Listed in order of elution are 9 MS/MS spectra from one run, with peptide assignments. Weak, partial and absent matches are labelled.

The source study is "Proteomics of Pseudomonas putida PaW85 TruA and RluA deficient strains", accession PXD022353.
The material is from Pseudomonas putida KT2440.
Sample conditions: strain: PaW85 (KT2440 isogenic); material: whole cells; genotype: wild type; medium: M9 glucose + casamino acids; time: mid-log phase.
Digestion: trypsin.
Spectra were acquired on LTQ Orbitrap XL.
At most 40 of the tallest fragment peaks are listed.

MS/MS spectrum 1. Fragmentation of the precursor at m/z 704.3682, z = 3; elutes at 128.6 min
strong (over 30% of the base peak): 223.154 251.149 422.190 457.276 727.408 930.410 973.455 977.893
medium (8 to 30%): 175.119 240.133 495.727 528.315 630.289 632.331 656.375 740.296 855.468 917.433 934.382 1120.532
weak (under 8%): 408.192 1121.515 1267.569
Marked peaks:
y5	457.276
y6	528.315
y7	656.375
y8	727.408
y9	855.468
b10	917.433
Proposed peptide: FGGDVAAVEAPAAVQAQAPAAAK picked at isotope +1, 90%
Monoisotopic mass: 2109.0855 Da
Protein: Chemotaxis protein CheA (cheA, Q88EW4)

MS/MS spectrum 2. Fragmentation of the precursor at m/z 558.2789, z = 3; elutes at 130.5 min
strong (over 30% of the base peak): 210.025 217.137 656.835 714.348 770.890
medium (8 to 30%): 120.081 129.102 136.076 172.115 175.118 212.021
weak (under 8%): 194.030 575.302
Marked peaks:
immonium Y	136.076
y1	175.118
a2	217.137
y9^2+	575.302
y10^2+	656.835
y11^2+	714.348
y12^2+	770.890
Proposed peptide: MIDYIRDGQEIYR picked at isotope +1, 85%
Monoisotopic mass: 1670.8086 Da
Protein: Precorrin-8X methylmutase (cobH, Q88DJ7)

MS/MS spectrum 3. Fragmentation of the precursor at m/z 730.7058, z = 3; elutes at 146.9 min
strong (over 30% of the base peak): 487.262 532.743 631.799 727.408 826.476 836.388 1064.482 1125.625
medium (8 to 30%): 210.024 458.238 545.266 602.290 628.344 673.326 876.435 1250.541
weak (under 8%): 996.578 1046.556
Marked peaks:
y5	487.262
y10^2+	532.743
y6	602.290
b6	628.344
y7	673.326
b7	727.408
b8	826.476
y8	836.388
b10	996.578
y10	1064.482
b11	1125.625
y12	1250.541
Proposed peptide: RAGTIEVVIGEPMYAN[Deamidated]GTGPR picked at isotope +1, 90%
Monoisotopic mass: 2188.0947 Da
Protein: 1-acyl-sn-glycerol-3-phosphate acyltransferase (PP_0058, Q88RS1)

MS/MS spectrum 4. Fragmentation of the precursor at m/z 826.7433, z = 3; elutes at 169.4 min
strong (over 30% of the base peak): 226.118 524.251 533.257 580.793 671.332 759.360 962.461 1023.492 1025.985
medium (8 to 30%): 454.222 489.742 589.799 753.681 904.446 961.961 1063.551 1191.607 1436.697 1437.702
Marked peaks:
b8^2+	454.222
b9^2+	489.742
b10-H2O^2+	524.251
b10^2+	533.257
b11-H2O^2+	580.793
b11^2+	589.799
b12^2+	671.332
y9	1023.492
b13-NH3	1437.702
Proposed peptide: RIAGQDHEASLYLPMEGLASYR picked at isotope +1, 90%
Monoisotopic mass: 2476.2169 Da
Protein: Aminotransferase (amaC, Q88GX7)

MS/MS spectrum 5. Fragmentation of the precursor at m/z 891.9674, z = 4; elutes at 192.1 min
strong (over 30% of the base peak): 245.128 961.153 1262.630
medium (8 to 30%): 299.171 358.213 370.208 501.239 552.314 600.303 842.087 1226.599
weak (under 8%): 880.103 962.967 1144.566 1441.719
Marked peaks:
internal PF	245.128
b3	299.171
internal IPF	358.213
b4	370.208
y5	501.239
b6-H2O	552.314
y6	600.303
y25^3+	842.087
y28^3+	961.153
y19^2+	962.967
y25^2+	1262.630
Proposed peptide: LANALSIPFIPADTSKPGYTVDHSGNLAIVGPDGR picked at isotope +1, 60%

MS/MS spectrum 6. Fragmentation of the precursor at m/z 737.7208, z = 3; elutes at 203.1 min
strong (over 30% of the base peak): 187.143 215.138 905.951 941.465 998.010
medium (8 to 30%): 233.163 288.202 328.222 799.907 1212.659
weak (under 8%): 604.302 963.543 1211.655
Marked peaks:
a2	187.143
b2	215.138
y2	288.202
b3	328.222
y13^2+	799.907
y15^2+	905.951
y16^2+	941.465
y17^2+	998.010
Proposed peptide: TIIAPDYTLIGTFDRDELR picked at isotope +2, 90%
Monoisotopic mass: 2208.1426 Da
Protein: DUF560 domain-containing protein (PP_5587, A0A140FWD5)

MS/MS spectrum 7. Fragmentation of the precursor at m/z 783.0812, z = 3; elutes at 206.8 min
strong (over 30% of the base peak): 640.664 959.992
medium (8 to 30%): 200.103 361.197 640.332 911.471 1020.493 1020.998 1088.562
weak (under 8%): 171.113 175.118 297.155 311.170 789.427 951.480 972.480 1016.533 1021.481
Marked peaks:
b2	171.113
y1	175.118
b4-H2O	297.155
y6	789.427
y15^2+	911.471
y16-NH3^2+	951.480
y16^2+	959.992
y17^2+	1016.533
y19^2+	1088.562
Proposed peptide: VAGSLPPLFGSYRPDLFQPER picked at isotope +1, 90%
Monoisotopic mass: 2345.2168 Da
Protein: Homocysteine S-methyltransferase family protein (PP_0658, Q88Q40)

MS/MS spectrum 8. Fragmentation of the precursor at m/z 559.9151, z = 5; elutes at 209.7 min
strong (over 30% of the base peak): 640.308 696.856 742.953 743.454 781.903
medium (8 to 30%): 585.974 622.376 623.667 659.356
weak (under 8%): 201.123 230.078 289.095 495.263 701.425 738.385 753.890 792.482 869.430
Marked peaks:
b3	230.078
y10^2+	622.376
y13^2+	742.953
y13^2+ isotope	743.454
y14^2+	792.482
Proposed peptide: GGDLGEIRPGQMVGAIDQVIFKKPLR picked at isotope +1, 60%

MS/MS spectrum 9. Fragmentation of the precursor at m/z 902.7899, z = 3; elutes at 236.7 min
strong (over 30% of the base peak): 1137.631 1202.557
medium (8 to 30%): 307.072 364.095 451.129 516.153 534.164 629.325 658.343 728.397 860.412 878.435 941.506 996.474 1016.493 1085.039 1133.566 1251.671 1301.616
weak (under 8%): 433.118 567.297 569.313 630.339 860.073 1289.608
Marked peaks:
b12^2+	567.297
b14-H2O^2+	658.343
y8	860.412
y10	1016.493
b12	1133.566
y12	1202.557
y13	1301.616
Proposed peptide: LPAGIGHEMAGVVTAVGEGVDDIAVGDR picked at isotope +1, 60%